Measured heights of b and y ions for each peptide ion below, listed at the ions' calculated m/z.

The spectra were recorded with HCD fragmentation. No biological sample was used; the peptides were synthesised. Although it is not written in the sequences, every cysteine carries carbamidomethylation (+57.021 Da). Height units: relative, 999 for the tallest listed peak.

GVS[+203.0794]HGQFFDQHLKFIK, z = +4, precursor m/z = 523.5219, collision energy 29
147.113 829 y1
157.097 270 b2
260.197 270 y2
393.255 280 y6(2+)
407.265 250 y3
457.285 490 y7(2+)
514.798 220 y8(2+)
535.360 180 y4
548.960 490 y13(3+)
648.444 290 y5
661.866 100 y10(2+)
725.896 50 y11(2+)
754.406 999 y12(2+)
785.503 200 y6
822.936 280 y13(2+)
1028.589 70 y8

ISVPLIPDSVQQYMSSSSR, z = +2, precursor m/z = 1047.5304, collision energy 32
175.119 20 y1
201.123 30 b2
397.245 30 b4
510.329 10 b5
523.247 30 y5
654.288 30 y6
736.328 130 y13(2+)
792.870 40 y14(2+)
817.351 40 y7
897.938 30 y16(2+)
945.409 40 y8
1073.468 60 y9
1172.536 20 y10
1259.568 130 y11
1374.595 30 y12
1471.648 999 y13
1584.732 40 y14
1794.869 40 y16

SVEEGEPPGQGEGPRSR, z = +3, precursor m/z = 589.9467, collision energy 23
187.108 180 b2
316.150 70 b3
502.214 20 b5
520.765 50 y10(2+)
569.292 999 y11(2+)
631.257 60 b6
633.813 70 y12(2+)
662.324 420 y13(2+)
726.845 290 y14(2+)
791.366 460 y15(2+)

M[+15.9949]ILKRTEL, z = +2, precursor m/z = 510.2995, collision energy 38
132.102 60 y1
261.127 90 b2
323.698 30 y5(2+)
374.211 40 b3
380.240 110 y6(2+)
436.782 60 y7(2+)
444.752 20 b7(2+)
518.293 160 y4
646.388 609 y5
759.472 999 y6
872.556 120 y7

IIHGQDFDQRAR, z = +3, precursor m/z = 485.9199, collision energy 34
175.119 146 y1
227.175 42 b2
246.156 21 y2
265.662 874 y4(2+)
364.234 104 b3
396.709 312 y6(2+)
454.223 31 y7(2+)
518.252 52 y8(2+)
530.316 94 y4
546.763 999 y9(2+)
615.292 874 y10(2+)
664.341 31 b6
671.834 104 y11(2+)
926.437 31 b8

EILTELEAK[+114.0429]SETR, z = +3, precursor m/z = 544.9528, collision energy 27
175.119 50 y1
243.134 270 b2
276.167 170 y2
356.218 40 b3
367.693 180 y5(2+)
403.212 250 y6(2+)
405.209 130 y3
457.266 50 b4
467.733 120 y7(2+)
492.241 599 y4
524.275 460 y8(2+)
586.308 60 b5
588.796 360 y9(2+)
639.320 999 y10(2+)
695.862 599 y11(2+)
699.392 20 b6
734.379 180 y5
752.404 20 y12(2+)
805.416 300 y6
899.472 40 b8
934.459 240 y7
1047.543 120 y8
1176.585 40 y9

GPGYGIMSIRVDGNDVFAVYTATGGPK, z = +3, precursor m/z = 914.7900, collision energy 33
147.113 350 y1
155.081 699 b2
212.103 869 b3
244.166 699 y2
301.187 559 y3
358.208 719 y4
375.166 240 b4
432.188 140 b5
459.256 579 y5
530.293 430 y6
545.272 80 b6
623.816 70 b12(2+)
631.341 589 y7
766.862 140 b15(2+)
794.404 999 y8
816.396 120 b16(2+)
893.473 609 y9
964.510 539 y10
990.513 110 y19(2+)
1032.530 90 b10
1034.029 140 y20(2+)
1056.515 80 b20(2+)
1099.549 220 y21(2+)
1111.578 519 y11
1156.091 80 y22(2+)
1184.602 470 y23(2+)
1210.647 180 y12
1246.625 170 b12
1294.644 130 y25(2+)
1496.738 80 y15
1532.716 230 b15

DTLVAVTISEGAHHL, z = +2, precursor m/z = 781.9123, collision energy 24
132.102 60 y1
217.082 100 b2
269.161 90 y2
330.166 559 b3
406.220 90 y3
429.234 609 b4
477.257 40 y4
500.271 679 b5
532.280 60 y10(2+)
534.278 240 y5
567.799 110 y11(2+)
599.340 290 b6
617.333 250 y12(2+)
663.321 150 y6
673.875 140 y13(2+)
700.388 170 b7
716.365 260 b14(2+)
724.399 80 y14(2+)
750.353 599 y7
813.472 50 b8
863.437 350 y8
964.485 999 y9
1063.553 440 y10
1134.590 809 y11
1233.659 160 y12